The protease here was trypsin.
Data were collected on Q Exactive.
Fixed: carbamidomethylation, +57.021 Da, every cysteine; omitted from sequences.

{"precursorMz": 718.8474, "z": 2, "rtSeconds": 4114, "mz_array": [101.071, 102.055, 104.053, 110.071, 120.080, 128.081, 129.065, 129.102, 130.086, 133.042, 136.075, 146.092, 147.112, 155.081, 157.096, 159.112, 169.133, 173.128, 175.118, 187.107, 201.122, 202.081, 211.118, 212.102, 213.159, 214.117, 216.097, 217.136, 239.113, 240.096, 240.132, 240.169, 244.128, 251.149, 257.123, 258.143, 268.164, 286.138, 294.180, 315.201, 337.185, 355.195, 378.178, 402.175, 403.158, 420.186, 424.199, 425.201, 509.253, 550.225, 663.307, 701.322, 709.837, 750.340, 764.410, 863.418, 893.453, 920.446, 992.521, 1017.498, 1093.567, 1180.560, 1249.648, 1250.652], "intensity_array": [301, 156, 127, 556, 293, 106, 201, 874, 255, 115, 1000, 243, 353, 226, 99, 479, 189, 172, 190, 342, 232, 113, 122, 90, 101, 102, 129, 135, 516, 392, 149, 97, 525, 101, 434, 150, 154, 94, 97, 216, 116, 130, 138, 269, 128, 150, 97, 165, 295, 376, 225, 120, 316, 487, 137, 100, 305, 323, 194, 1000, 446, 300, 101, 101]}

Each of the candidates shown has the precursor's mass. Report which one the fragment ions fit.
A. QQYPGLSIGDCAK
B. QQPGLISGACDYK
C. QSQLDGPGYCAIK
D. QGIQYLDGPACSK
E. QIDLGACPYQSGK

Choice A (QQYPGLSIGDCAK). Matched fragment ions of the b and y series: 12 for A, 4 for B, 2 for C, 2 for D and 2 for E.

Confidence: 0.99
Identified fragments: a1 101.071; y1-H2O 129.102; y1-NH3 130.086; Imm-C(cam) 133.042; Imm-Y 136.075; y1 147.112; internal PG 155.081; y2-NH3 201.122; b2-H2O 239.113; b2-NH3 240.096; internal GLS-H2O 240.132; b2 257.123; internal GLS 258.143; internal PGL 268.164; internal IGD 286.138; internal PGLS 355.195; y3 378.178; b3-H2O 402.175; b3-NH3 403.158; b3 420.186; y10^2 509.253; y5 550.225; y6 663.307; parent-H2O^2 709.837; y7 750.340; y8 863.418; y9 920.446; y10 1017.498; y11 1180.560